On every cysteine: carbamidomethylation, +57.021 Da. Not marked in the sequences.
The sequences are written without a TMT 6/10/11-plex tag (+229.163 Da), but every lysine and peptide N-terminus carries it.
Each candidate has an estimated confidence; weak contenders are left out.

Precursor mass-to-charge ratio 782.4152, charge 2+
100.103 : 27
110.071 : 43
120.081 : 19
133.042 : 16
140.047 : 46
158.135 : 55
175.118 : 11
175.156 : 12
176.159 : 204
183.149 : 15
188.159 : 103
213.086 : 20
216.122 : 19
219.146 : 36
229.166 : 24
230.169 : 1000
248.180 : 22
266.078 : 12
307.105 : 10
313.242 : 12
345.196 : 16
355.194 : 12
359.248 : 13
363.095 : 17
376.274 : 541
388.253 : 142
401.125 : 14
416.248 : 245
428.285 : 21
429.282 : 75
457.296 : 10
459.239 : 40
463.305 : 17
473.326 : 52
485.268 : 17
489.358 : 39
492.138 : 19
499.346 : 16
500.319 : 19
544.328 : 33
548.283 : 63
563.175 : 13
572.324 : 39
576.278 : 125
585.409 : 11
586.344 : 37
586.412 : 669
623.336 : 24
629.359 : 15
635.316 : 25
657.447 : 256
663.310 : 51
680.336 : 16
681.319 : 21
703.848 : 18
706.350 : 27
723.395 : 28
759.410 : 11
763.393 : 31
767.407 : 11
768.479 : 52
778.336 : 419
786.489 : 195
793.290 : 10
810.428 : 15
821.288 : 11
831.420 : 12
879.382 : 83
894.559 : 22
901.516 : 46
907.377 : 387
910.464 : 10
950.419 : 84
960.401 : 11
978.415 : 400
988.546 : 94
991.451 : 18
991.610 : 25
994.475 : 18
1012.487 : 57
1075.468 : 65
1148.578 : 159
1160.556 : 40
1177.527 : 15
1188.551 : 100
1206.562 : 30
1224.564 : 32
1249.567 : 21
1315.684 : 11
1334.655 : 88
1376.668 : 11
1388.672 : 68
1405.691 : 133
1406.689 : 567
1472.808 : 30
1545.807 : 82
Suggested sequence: WCSDEAPIK
Confidence: very strong
Monoisotopic mass: 1562.8169 Da
Cleavages seen: 8 of 8
Protein: ADF-H domain-containing protein (NEMVEDRAFT_v1g236760, A7RYS8)
Protein's organism: Nematostella vectensis
Precursor neutral mass: 1562.816 Da
Residues the ladder does not order: none
Labelled peaks:
ion	m/z
tag ion	230.169
y3+	586.412
y1+	376.274
b4+	778.336
b6+	978.415
b5+	907.377
y4+	657.447
b1+	416.248
y5+	786.489
y8+	1148.578
a1+	388.253
b2+	576.278
b8+	1188.551
y7+	988.546
a6+	950.419
a5+	879.382
b7+	1075.468
a2+	548.283
y5-H2O+	768.479
b3+	663.310
y6+	901.516
a8+	1160.556
y2+	489.358
a3+	635.316
int(CSDE)	492.138
int(CSD)	363.095
imm(C(cam))	133.042
y1-NH3+	359.248
b6-H2O+	960.401

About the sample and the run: The sample was sourced from Nematostella vectensis. The sample: material: decellularized mesoglea (extracellular matrix). Proteins were digested with trypsin. The measurements were made on Q Exactive.